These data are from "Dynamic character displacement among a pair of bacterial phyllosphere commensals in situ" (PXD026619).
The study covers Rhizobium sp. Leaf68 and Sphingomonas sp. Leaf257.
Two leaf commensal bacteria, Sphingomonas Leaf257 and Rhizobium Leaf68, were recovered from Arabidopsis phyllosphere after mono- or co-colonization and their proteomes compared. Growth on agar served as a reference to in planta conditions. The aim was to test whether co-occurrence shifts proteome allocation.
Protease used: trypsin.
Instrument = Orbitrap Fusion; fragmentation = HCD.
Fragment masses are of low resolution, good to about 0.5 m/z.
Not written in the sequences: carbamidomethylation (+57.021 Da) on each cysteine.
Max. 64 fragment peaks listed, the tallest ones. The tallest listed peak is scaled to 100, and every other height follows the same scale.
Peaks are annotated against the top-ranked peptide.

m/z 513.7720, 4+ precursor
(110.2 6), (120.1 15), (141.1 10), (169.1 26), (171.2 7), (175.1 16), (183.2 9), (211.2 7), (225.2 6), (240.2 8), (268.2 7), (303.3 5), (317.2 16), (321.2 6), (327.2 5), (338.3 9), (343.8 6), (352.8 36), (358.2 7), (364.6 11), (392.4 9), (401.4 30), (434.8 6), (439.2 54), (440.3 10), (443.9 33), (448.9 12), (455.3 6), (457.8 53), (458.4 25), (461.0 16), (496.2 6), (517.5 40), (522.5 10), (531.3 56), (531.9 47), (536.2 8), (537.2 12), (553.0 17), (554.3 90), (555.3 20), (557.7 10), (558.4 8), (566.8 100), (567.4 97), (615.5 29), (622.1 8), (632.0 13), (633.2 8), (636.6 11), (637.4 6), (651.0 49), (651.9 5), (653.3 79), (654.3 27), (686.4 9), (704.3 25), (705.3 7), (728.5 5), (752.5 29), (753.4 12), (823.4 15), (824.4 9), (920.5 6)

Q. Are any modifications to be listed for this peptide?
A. No modifications to list.

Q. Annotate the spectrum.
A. y1 at 175.1 | y2 at 338.3 | y3 at 439.2 | y4 at 554.3 | y5 at 653.3 | y5++ at 327.2 | y6 at 752.5 | y7 at 823.4 | y8 at 920.5 | y8++ at 461.0 | b2 at 225.2 | b6++ at 317.2 | b7 at 704.3 | b7++ at 352.8 | b8++ at 401.4 | b9++ at 457.8 | b10++ at 531.3 | b11++ at 566.8 | b12++ at 615.5 | b13++ at 651.0 | y2-NH3 at 321.2 | y4-H2O at 536.2 | b7-H2O at 686.4 | b9-H2O++ at 448.9 | b10-H2O++ at 522.5 | immonium F at 120.1 | y3 M+1 at 440.3 | y4 M+1 at 555.3 | y5 M+1 at 654.3 | b7 M+1 at 705.3 | y6 M+1 at 753.4 | y7 M+1 at 824.4

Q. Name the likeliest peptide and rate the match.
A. HSGLTHAPIFAPAVVDTYR (prob. 99%)

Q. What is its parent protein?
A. N-acetyl-gamma-glutamyl-phosphate reductase (argC, A0A147IRH1, Sphingomonas sanguinis), residues 185 to 203.

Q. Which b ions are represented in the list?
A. b2, b6, b7, b8, b9, b10, b11, b12 and b13.

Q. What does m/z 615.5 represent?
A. m/z 615.5 is assigned as b12++, that is, the first 12 residues (HSGLTHAPIFAP), charge 2+.

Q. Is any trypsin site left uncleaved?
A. No.